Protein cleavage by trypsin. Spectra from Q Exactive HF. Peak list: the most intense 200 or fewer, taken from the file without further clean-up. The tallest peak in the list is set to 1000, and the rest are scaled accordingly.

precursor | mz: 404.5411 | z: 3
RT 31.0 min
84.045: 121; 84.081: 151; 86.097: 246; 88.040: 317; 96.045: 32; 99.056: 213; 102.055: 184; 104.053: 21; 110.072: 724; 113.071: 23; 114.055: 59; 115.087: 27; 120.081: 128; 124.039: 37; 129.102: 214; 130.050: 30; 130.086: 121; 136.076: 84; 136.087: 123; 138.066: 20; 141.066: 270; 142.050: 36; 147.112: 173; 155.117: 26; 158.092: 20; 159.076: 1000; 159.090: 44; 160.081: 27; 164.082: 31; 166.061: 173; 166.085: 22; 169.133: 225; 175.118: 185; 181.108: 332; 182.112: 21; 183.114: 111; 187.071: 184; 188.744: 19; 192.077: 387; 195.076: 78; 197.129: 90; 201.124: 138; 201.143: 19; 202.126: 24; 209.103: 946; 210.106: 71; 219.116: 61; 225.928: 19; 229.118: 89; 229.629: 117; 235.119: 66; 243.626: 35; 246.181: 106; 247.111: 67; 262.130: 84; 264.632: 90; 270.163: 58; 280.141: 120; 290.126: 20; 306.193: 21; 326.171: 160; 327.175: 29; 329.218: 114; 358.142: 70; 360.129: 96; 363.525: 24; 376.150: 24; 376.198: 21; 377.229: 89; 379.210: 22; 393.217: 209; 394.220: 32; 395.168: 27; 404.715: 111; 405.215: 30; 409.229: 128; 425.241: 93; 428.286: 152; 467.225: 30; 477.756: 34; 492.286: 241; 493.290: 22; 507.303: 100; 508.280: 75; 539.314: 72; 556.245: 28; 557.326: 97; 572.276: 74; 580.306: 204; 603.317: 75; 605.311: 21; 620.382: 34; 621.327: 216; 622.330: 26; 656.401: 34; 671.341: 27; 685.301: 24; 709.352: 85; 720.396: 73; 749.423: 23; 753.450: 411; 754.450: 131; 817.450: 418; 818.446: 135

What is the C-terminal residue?
K, lysine.

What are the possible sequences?
DAAHPVEVM(+15.99)VK
Probability correct: 99%

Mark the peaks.
159.08 a2, 110.07 imm H, 817.45 y7, 753.45 y7-64, 88.04 a1, 492.29 y4, 621.33 y5, 129.10 y1-18, 393.22 y3, 102.06 imm E, 187.07 b2, 147.11 y1, 326.17 int PVE, 428.29 y4-64, 84.08 imm K-17, 818.45 y7 iso1, 754.45 y7-64 iso1, 409.23 y7^2+, 130.09 y1-17, 84.05 imm E-18, 280.14 int AAH, 329.22 y3-64, 246.18 y2, 557.33 y5-64, 425.24 int PVEV, 377.23 y7-64^2+, 603.32 y5-18, 572.28 int PVEVM(+15.99), 720.40 y6, 477.76 y8^2+, 656.40 y6-64, 394.22 y3 iso1, 327.18 int PVE iso1, 160.08 a2 iso1, 671.34 int PVEVM(+15.99)V, 395.17 b4, 622.33 y5 iso1, 493.29 y4 iso1, 104.05 imm M

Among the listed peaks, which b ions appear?
b2 and b4.